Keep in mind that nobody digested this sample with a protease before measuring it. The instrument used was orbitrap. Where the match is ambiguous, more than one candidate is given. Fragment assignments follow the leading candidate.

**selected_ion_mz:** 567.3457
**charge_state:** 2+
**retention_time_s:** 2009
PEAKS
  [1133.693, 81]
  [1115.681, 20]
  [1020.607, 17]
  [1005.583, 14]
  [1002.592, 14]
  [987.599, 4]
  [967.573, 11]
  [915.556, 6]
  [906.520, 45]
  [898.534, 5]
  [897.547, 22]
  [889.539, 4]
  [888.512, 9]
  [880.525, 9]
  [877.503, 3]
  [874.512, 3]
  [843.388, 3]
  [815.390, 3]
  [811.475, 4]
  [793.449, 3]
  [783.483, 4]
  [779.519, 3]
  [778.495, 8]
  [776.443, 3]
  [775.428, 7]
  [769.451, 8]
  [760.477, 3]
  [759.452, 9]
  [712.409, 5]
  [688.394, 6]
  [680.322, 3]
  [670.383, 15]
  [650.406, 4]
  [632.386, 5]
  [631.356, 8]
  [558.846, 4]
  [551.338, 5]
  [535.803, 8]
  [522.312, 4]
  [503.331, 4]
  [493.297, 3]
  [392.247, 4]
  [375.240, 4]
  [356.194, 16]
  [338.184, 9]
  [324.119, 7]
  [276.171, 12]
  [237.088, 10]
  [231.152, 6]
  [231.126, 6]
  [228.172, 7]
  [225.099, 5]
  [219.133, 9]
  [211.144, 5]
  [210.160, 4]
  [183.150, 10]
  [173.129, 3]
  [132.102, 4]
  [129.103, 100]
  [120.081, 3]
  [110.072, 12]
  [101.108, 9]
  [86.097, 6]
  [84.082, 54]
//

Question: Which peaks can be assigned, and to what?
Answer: 84.082 is immonium K-NH3; 86.097 is immonium L/I; 101.108 is a1; 110.072 is immonium H; 120.081 is immonium F; 132.102 is y1; 210.160 is b2-H2O; 211.144 is b2-NH3; 219.133 is y2; 228.172 is b2; 338.184 is y3-H2O; 356.194 is y3; 375.240 is b3; 503.331 is b4; 551.338 is internal FKFK; 631.356 is y5; 632.386 is b5-H2O; 650.406 is b5; 759.452 is y6; 760.477 is b6-H2O; 778.495 is b6; 888.512 is y7-H2O; 897.547 is b7-H2O; 898.534 is b7-NH3; 906.520 is y7; 915.556 is b7; 1002.592 is b8; 1005.583 is y8

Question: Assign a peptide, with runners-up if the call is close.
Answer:
  KVFKFKHSL [near certain, 99%]

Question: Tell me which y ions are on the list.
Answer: y1, y2, y3, y5, y6, y7 and y8.